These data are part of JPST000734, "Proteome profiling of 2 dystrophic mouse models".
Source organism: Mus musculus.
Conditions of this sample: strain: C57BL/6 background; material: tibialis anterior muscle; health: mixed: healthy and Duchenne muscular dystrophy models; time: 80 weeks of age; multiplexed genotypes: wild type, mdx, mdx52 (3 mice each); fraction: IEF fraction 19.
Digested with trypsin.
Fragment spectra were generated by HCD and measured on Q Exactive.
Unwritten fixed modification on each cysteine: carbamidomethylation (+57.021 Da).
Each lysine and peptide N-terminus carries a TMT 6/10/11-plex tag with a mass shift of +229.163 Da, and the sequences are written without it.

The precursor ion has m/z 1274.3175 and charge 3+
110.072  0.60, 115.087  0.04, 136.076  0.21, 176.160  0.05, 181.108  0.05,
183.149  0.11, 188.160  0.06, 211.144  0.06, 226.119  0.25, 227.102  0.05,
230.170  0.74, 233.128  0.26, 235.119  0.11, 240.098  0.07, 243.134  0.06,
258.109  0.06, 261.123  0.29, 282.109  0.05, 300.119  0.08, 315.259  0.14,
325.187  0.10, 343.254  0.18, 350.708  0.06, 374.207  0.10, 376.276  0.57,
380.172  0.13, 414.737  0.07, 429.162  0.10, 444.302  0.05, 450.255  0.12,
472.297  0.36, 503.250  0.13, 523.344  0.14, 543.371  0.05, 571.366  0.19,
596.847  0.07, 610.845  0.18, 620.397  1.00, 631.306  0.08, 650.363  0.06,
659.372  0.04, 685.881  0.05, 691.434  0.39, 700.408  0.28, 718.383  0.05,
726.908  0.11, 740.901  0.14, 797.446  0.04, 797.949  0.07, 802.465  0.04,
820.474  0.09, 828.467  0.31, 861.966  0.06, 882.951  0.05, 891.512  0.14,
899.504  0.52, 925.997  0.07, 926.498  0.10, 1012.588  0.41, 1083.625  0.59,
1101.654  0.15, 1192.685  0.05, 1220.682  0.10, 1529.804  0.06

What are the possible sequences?
IEVEQALAHPYLEQYYDPSDEPIAEAPFK
Match probability: 0.99
Close rivals: none close

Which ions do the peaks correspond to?
620.397: y(3)
230.170: cleaved tag
110.072: immonium H
1083.625: b(8)
376.276: y(1)
899.504: b(6)
1012.588: b(7)
691.434: y(4)
472.297: b(2)
828.467: b(5)
261.123: internal-PY
700.408: b(4)
233.128: internal-PY-CO
136.076: immonium Y
571.366: b(3)
343.254: b(1)
610.845: b(9)(2+)
1101.654: y(8)
523.344: y(2)
740.901: b(11)(2+)
315.259: a(1)
891.512: y(6)
503.250: internal-PYLE
183.149: internal-PI-CO
235.119: internal-HP
374.207: internal-PYL
926.498: b(14)(2+)+i
1220.682: b(9)
429.162: internal-PSDE
820.474: y(5)
631.306: internal-PYLEQ
300.119: internal-DPS
240.098: internal-EQ-H2O
925.997: b(14)(2+)
797.949: b(12)(2+)+i
861.966: b(13)(2+)
243.134: internal-LE
258.109: internal-EQ
1529.804: y(12)
650.363: b(10)-H2O(2+)
211.144: internal-PI
444.302: a(2)
1192.685: a(9)
227.102: internal-EP
282.109: internal-DPS-H2O
543.371: a(3)
802.465: y(5)-H2O
797.446: b(12)(2+)
659.372: b(10)(2+)

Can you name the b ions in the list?
b1, b2, b3, b4, b5, b6, b7, b8, b9, b10, b11, b12, b13 and b14.

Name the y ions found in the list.
y1, y2, y3, y4, y5, y6, y8 and y12.